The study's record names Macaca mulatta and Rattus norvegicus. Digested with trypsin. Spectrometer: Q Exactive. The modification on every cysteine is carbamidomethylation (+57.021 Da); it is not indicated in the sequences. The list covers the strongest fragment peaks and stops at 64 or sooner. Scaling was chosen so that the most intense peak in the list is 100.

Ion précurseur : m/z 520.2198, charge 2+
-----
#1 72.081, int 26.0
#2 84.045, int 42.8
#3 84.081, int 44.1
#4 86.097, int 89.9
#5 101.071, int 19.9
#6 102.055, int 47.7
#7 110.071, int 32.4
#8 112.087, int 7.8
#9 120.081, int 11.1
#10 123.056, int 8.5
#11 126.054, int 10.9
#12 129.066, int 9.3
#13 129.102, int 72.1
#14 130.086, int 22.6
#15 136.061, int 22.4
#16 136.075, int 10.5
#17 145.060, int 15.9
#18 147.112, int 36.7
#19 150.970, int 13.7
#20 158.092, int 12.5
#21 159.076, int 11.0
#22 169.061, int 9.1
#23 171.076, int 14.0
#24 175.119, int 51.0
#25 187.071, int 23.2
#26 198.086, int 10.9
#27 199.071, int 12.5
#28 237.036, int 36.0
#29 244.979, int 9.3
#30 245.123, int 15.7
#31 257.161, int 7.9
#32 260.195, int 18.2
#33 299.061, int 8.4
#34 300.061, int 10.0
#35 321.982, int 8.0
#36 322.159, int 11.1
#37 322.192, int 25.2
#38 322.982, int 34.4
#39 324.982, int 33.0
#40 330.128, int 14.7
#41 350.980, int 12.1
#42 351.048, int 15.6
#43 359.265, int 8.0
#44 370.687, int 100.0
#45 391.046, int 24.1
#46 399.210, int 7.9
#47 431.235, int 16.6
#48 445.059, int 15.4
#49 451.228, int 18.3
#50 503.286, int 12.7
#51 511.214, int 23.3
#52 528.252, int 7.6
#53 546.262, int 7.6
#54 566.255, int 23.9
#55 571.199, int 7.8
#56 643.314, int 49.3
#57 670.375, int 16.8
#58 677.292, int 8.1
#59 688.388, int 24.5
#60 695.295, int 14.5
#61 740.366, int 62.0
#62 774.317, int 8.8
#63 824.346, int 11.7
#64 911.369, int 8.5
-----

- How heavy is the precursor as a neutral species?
  Result 1038.425 Da; calc: (m/z − 1.00728) × 2.

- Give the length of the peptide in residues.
  Residue count: 8.

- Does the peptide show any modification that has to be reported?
  No reportable modification.

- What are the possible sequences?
  QSEEDEFR
Assignment confidence: 99%

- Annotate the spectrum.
  175.119: y1
102.055: Imm-E
84.045: Imm-E-H2O
322.192: y2
566.255: y4
511.214: p-H2O^2
101.071: a1
451.228: y3
695.295: y5
158.092: y1-NH3
199.071: b2-NH3
824.346: y6
120.081: Imm-F
198.086: b2-H2O
911.369: y7
677.292: y5-H2O
571.199: b5-H2O
112.087: Imm-R-NH3

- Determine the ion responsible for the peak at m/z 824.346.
  m/z 824.346: y6, the last 6 residues (EEDEFR), charge 1+.

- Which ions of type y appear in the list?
  y1, y2, y3, y4, y5, y6 and y7.

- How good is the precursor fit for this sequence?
  Referenced to the computed m/z of 520.2200, the error is -0.4 ppm.